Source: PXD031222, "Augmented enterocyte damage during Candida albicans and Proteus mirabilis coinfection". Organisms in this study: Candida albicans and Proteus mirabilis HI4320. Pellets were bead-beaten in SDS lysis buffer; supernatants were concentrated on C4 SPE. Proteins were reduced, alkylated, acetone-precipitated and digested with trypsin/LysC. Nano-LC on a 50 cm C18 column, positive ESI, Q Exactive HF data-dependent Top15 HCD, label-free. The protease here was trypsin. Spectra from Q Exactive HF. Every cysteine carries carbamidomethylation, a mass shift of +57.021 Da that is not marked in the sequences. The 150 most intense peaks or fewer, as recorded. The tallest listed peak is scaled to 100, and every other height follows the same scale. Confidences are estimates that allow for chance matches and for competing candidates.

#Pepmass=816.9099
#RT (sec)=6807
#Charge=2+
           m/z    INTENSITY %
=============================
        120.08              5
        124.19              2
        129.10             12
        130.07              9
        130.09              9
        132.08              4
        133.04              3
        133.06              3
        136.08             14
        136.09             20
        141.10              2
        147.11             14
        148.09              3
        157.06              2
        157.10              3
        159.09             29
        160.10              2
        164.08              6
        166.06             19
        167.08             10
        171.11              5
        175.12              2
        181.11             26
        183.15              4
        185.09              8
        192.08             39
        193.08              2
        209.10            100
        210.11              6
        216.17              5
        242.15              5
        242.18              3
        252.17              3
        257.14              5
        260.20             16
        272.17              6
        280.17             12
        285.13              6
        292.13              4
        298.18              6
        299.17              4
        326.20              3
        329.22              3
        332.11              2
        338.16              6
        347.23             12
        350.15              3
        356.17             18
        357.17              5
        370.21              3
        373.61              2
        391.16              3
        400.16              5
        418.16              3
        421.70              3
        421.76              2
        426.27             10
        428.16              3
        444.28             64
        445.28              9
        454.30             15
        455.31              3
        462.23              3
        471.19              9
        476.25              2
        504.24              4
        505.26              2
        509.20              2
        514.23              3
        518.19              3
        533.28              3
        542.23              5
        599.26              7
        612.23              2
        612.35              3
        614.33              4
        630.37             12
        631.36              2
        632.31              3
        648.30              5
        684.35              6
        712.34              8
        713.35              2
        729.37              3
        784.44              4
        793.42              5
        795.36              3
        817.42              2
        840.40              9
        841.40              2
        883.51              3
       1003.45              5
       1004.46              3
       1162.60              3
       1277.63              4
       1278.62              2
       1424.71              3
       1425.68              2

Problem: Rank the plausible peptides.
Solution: AHFDAGLQYWPSLK
Confidence: 99%

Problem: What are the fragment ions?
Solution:
209.10 → b2
444.28 → y4
159.09 → W immonium
181.11 → a2
356.17 → b3
260.20 → y2
136.08 → Y immonium
147.11 → y1
347.23 → y3
129.10 → y1-H2O
630.37 → y5
280.17 → internal PSL-H2O
167.08 → internal PS-H2O
426.27 → y4-H2O
471.19 → b4
130.09 → y1-NH3
840.40 → b8
445.28 → y4 iso1
712.34 → b7
185.09 → internal PS
599.26 → b6
210.11 → b2 iso1
338.16 → b3-H2O
285.13 → internal HF
298.18 → internal PSL
684.35 → a7
120.08 → F immonium
242.15 → internal LQ
357.17 → internal DAGL
257.14 → internal HF-CO
400.16 → internal HFD
793.42 → y6
542.23 → b5
1003.45 → b9
171.11 → internal GL
299.17 → internal GLQ
292.13 → internal QY
370.21 → internal AGLQ
391.16 → internal FDAG
612.35 → y5-H2O
350.15 → internal YW
1424.71 → y12
242.18 → y2-H2O
157.10 → internal PS-CO
1004.46 → b9 iso1
462.23 → internal GLQY
329.22 → y3-H2O
713.35 → b7 iso1
841.40 → b8 iso1
631.36 → y5 iso1
160.10 → W immonium iso1

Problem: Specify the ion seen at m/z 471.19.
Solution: The annotation at m/z 471.19 is b4, which stands for the first 4 residues (AHFD), charge 1+.

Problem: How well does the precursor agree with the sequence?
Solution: Theoretical m/z 816.9121; mass error -2.7 ppm.

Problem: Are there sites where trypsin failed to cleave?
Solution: No.